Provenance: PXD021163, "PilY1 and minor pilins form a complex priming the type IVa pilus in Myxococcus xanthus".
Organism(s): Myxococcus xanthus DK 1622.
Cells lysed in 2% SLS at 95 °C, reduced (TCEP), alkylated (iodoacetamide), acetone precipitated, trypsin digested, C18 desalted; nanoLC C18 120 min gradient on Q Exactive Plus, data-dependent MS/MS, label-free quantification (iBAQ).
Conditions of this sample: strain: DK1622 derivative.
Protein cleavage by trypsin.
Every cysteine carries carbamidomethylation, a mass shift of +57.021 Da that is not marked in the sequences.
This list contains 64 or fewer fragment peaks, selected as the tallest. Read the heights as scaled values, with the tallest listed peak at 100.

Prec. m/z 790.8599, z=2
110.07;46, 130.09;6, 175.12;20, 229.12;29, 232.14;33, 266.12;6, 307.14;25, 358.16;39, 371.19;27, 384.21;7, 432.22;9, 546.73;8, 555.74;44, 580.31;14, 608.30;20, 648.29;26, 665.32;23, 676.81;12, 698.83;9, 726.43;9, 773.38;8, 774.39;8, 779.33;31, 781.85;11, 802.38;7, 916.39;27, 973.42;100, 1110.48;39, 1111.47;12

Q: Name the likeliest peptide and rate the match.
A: VEELHGHMSEAEGR
P(correct): 0.99

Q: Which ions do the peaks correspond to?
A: [(973.42, "y9"), (110.07, "Imm-H"), (555.74, "y10²⁺"), (1110.48, "y10"), (358.16, "b3"), (232.14, "y2"), (779.33, "y7"), (229.12, "b2"), (916.39, "y8"), (648.29, "y6"), (665.32, "b6"), (608.30, "b5"), (175.12, "y1"), (580.31, "a5"), (676.81, "y12²⁺"), (781.85, "precursor-H2O²⁺"), (432.22, "y4"), (546.73, "y10-H2O²⁺"), (774.39, "a7"), (802.38, "b7")]

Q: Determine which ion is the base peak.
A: mz=973.42; ion=y9; description=the last 9 residues (GHMSEAEGR), charge 1+